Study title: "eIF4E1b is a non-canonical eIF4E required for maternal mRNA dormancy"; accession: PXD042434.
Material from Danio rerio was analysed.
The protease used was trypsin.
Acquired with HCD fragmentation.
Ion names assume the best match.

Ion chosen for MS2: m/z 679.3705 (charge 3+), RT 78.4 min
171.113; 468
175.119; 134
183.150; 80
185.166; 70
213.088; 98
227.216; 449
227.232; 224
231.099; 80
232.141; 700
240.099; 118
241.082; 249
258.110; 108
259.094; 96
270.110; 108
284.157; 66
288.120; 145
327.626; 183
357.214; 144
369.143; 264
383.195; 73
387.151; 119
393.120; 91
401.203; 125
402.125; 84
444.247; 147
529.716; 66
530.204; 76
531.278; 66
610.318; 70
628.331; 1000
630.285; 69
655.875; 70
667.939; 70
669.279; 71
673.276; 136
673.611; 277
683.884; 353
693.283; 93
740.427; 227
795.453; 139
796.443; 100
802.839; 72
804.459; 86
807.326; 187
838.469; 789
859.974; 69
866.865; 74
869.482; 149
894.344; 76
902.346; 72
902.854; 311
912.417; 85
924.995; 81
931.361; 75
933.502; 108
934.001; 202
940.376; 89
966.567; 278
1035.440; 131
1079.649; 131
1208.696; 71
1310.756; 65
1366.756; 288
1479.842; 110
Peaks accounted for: b2 = 171.113, TE-H2O internal = 213.088, TE internal = 231.099, EQ-H2O internal = 240.099, EE-H2O internal = 241.082, EQ internal = 258.110, EE internal = 259.094, GTE-H2O internal = 270.110, GTE internal = 288.120, y3 = 357.214, EEQ-H2O internal = 369.143, EEQ internal = 387.151, LGTE internal = 401.203, y4 = 444.247, y5 = 531.278, y6-H2O = 610.318, y6 = 628.331, y13 2+ = 683.884, y14 2+ = 740.427, y15-H2O 2+ = 795.453, y15 2+ = 804.459, y8 = 838.469, y16-H2O 2+ = 859.974, y17 2+ = 933.502, y17 2+ isotope = 934.001, y9 = 966.567, y10 = 1079.649, y11 = 1208.696, y13 = 1366.756, y14 = 1479.842
Proposed peptide: GIEEQLGTEIKPIPSSID[-18.0106]K (0.75); else GIEEQLGTEIKPIPSS[-18.0106]IDK (0.10)